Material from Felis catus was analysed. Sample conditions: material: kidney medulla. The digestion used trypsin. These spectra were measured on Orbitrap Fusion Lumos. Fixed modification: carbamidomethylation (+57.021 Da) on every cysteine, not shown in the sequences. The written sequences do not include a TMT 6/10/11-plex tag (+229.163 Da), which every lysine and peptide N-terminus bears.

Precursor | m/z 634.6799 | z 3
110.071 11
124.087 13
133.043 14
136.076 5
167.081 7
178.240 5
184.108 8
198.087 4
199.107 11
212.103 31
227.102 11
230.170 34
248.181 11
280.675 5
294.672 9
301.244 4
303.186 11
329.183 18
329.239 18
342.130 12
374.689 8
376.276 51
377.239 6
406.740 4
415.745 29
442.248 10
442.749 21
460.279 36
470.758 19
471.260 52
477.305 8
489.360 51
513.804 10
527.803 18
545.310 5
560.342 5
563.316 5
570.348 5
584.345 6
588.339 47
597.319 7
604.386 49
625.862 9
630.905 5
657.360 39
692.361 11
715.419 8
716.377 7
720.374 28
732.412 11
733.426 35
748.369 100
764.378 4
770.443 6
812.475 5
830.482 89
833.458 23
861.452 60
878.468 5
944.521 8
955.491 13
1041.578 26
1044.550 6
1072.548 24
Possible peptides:
#1 VMQCLPNPEDLK - very high, 99%
Modifications: only the fixed ones; Share of listed intensity explained: 68%; Bond coverage: 11 of 11; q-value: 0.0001; Protein: Sushi domain-containing protein (A0ABI7W889); Protein positions: 160-171; Species: Felis catus; Precursor neutral mass: 1901.018 Da; Order taken from the database: none
What each peak is:
110.071 11 unknown
124.087 13 unknown
133.043 14 imm C(cam)
136.076 5 unknown
167.081 7 unknown
178.240 5 unknown
184.108 8 int PN-CO
198.087 4 unknown
199.107 11 int PE-CO
212.103 31 int PN
227.102 11 int PE
230.170 34 whole tag
248.181 11 unknown
280.675 5 unknown
294.672 9 unknown
301.244 4 a(1)
303.186 11 unknown
329.183 18 unknown
329.239 18 b(1)
342.130 12 int PED
374.689 8 unknown
376.276 51 y(1)
377.239 6 unknown
406.740 4 y(5)-H2O++
415.745 29 y(5)++
442.248 10 unknown
442.749 21 unknown
460.279 36 b(2)
470.758 19 unknown
471.260 52 unknown
477.305 8 unknown
489.360 51 y(2)
513.804 10 unknown
527.803 18 unknown
545.310 5 unknown
560.342 5 a(3)
563.316 5 unknown
570.348 5 unknown
584.345 6 unknown
588.339 47 b(3)
597.319 7 unknown
604.386 49 y(3)
625.862 9 unknown
630.905 5 unknown
657.360 39 unknown
692.361 11 unknown
715.419 8 y(4)-H2O
716.377 7 unknown
720.374 28 a(4)
732.412 11 unknown
733.426 35 y(4)
748.369 100 b(4)
764.378 4 unknown
770.443 6 unknown
812.475 5 y(5)-H2O
830.482 89 y(5)
833.458 23 a(5)
861.452 60 b(5)
878.468 5 unknown
944.521 8 y(6)
955.491 13 unknown
1041.578 26 y(7)
1044.550 6 a(7)
1072.548 24 b(7)